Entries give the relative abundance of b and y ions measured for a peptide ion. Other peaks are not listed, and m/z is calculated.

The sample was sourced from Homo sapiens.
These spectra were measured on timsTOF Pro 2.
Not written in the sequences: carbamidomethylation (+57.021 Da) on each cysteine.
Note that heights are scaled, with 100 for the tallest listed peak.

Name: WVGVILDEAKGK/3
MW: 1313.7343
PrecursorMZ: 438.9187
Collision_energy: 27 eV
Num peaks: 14
286.155 65 b(2)
324.172 74 y(6) 2+
343.176 57 b(3)
380.714 7 y(7) 2+
403.266 59 y(4)
437.256 77 y(8) 2+
442.245 65 b(4)
486.790 63 y(9) 2+
515.301 77 y(10) 2+
532.309 47 y(5)
647.336 67 y(6)
760.420 69 y(7)
873.504 100 y(8)
1029.594 63 y(10)

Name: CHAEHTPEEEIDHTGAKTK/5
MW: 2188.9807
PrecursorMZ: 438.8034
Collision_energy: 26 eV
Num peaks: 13
298.097 25 b(2)
371.714 54 y(7) 2+
447.293 41 y(4)
481.693 44 b(8) 2+
485.769 49 y(9) 2+
498.177 33 b(4)
504.314 100 y(5)
605.362 29 y(6)
610.735 39 b(10) 2+
635.235 46 b(5)
727.860 33 y(13) 2+
736.283 11 b(6)
742.421 34 y(7)

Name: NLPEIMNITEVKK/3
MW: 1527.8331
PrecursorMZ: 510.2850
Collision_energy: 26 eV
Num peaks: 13
275.208 22 y(2)
374.276 19 y(3)
567.314 21 b(5)
602.834 27 y(10) 2+
604.366 24 y(5)
651.360 100 y(11) 2+
698.354 16 b(6)
707.902 25 y(12) 2+
717.451 19 y(6)
831.493 20 y(7)
962.534 10 y(8)
1075.618 19 y(9)
1204.661 19 y(10)

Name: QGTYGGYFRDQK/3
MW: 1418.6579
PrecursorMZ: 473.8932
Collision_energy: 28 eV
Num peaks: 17
275.171 21 y(2)
287.135 23 b(3)
347.188 17 y(5) 2+
390.198 17 y(3)
428.719 39 y(6) 2+
457.230 23 y(7) 2+
485.741 26 y(8) 2+
546.299 26 y(4)
564.241 8 b(6)
567.272 100 y(9) 2+
617.796 27 y(10) 2+
646.307 19 y(11) 2+
693.368 16 y(5)
856.431 5 y(6)
913.453 19 y(7)
970.474 11 y(8)
1133.537 12 y(9)

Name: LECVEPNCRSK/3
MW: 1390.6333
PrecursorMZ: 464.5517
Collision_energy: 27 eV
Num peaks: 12
243.134 42 b(2)
381.190 50 y(6) 2+
445.711 40 y(7) 2+
495.245 25 y(8) 2+
550.277 30 y(4)
575.261 42 y(9) 2+
631.276 35 b(5)
639.782 26 y(10) 2+
664.320 6 y(5)
761.372 100 y(6)
890.415 13 y(7)
989.483 15 y(8)

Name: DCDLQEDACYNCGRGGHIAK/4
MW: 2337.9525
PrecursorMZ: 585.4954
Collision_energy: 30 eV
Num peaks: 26
218.150 9 y(2)
276.065 4 b(2)
331.234 7 y(3)
391.092 21 b(3)
398.233 10 y(8) 2+
468.293 11 y(4)
478.248 10 y(9) 2+
504.176 23 b(4)
535.270 15 y(10) 2+
582.336 5 y(6)
616.801 100 y(11) 2+
632.234 11 b(5)
696.817 65 y(12) 2+
732.335 45 y(13) 2+
738.437 10 y(7)
761.277 13 b(6)
789.849 12 y(14) 2+
795.458 4 y(8)
854.370 15 y(15) 2+
876.304 7 b(7)
918.399 11 y(16) 2+
947.341 2 b(8)
955.489 6 y(9)
1069.532 11 y(10)
1107.372 6 b(9)
1232.595 5 y(11)

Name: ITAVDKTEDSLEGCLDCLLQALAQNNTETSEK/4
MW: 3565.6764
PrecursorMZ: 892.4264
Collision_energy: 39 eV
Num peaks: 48
276.155 31 y(2)
363.187 27 y(3)
385.245 48 b(4)
464.235 29 y(4)
487.245 45 b(9) 2+
525.739 39 y(9) 2+
530.761 39 b(10) 2+
561.257 52 y(10) 2+
587.304 4 b(11) 2+
593.278 50 y(5)
617.799 60 y(11) 2+
651.825 44 b(12) 2+
653.318 31 y(12) 2+
680.336 34 b(13) 2+
694.325 36 y(6)
717.347 59 y(13) 2+
760.351 74 b(14) 2+
773.889 48 y(14) 2+
808.368 31 y(7)
816.893 20 b(15) 2+
830.431 49 y(15) 2+
858.457 27 b(8)
874.406 33 b(16) 2+
910.446 33 y(16) 2+
922.411 27 y(8)
954.422 48 b(17) 2+
967.960 27 y(17) 2+
973.484 24 b(9)
1010.964 34 b(18) 2+
1024.502 57 y(18) 2+
1050.470 100 y(9)
1060.516 20 b(10)
1067.506 39 b(19) 2+
1104.517 5 y(19) 2+
1121.507 65 y(10)
1131.535 50 b(20) 2+
1133.028 28 y(20) 2+
1167.054 32 b(21) 2+
1173.600 26 b(11)
1223.596 54 b(22) 2+
1234.591 36 y(11)
1259.114 26 b(23) 2+
1302.642 29 b(12)
1305.628 38 y(12)
1419.642 39 y(25) 2+
1433.687 25 y(13)
1546.771 9 y(14)
1632.779 16 b(15)

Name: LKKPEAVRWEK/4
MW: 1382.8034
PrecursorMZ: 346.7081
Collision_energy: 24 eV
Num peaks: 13
334.211 100 b(6) 2+
394.724 23 y(6) 2+
459.246 43 y(7) 2+
462.235 46 y(3)
507.772 64 y(8) 2+
571.819 39 y(9) 2+
618.336 33 y(4)
619.356 36 b(10) 2+
717.404 22 y(5)
788.441 39 y(6)
917.484 62 y(7)
1014.537 42 y(8)
1108.663 24 b(9)

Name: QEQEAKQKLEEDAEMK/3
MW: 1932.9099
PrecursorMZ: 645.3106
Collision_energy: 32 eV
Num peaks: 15
258.108 53 b(2)
278.153 42 y(2)
515.210 26 b(4)
606.815 85 b(10) 2+
610.795 80 y(10) 2+
674.842 100 y(11) 2+
710.361 76 y(12) 2+
714.342 17 b(6)
722.303 36 y(6)
774.882 66 y(13) 2+
838.912 83 y(14) 2+
851.345 61 y(7)
903.433 87 y(15) 2+
964.429 56 y(8)
970.495 63 b(8)